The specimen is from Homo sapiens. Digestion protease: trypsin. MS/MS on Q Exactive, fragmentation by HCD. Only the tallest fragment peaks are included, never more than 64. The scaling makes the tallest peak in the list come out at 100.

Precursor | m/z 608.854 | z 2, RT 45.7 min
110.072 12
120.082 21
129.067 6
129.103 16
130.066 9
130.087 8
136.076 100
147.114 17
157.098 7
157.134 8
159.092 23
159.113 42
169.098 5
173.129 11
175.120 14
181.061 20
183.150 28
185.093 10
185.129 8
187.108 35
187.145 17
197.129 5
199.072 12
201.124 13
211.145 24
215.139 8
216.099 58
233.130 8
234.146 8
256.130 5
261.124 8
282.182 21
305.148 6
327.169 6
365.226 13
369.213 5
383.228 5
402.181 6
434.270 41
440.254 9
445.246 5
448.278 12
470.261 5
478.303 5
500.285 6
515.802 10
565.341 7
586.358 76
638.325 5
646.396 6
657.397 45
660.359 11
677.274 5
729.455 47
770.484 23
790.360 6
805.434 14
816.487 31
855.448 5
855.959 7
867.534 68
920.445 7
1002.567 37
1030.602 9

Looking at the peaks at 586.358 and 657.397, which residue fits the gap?
Observed difference: 71.039. Matching residue: alanine (A). Residue mass: 71.037.

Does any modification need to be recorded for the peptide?
None to report.

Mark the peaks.
| m/z | ion |
|---|---|
| 129.10 | y1-H2O |
| 130.09 | y1-NH3 |
| 136.08 | imm(Y) |
| 147.11 | y1 |
| 157.13 | internal-LA-CO |
| 159.11 | a2 |
| 169.10 | b2-H2O |
| 183.15 | internal-PL-CO |
| 185.13 | internal-LA |
| 187.11 | b2 |
| 211.15 | internal-PL |
| 233.13 | internal-YP-CO |
| 256.13 | internal-PGT |
| 261.12 | internal-YP |
| 282.18 | internal-PLA |
| 327.17 | internal-APGT |
| 434.27 | y9(2+) |
| 440.25 | internal-PGTAL |
| 445.25 | internal-YPLA |
| 515.80 | y10(2+) |
| 565.34 | y11(2+) |
| 586.36 | y6 |
| 657.40 | y7 |
| 770.48 | y8 |
| 867.53 | y9 |
| 1030.60 | y10 |

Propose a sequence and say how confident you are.
SVYPLAPGTALK, very strong, 99%

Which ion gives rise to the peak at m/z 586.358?
The ion observed at m/z 586.358 is y6. It represents the last 6 residues (PGTALK), charge 1+.

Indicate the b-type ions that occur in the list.
b2.

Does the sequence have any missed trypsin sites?
No, none.

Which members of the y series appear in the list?
y1, y6, y7, y8, y9, y10 and y11.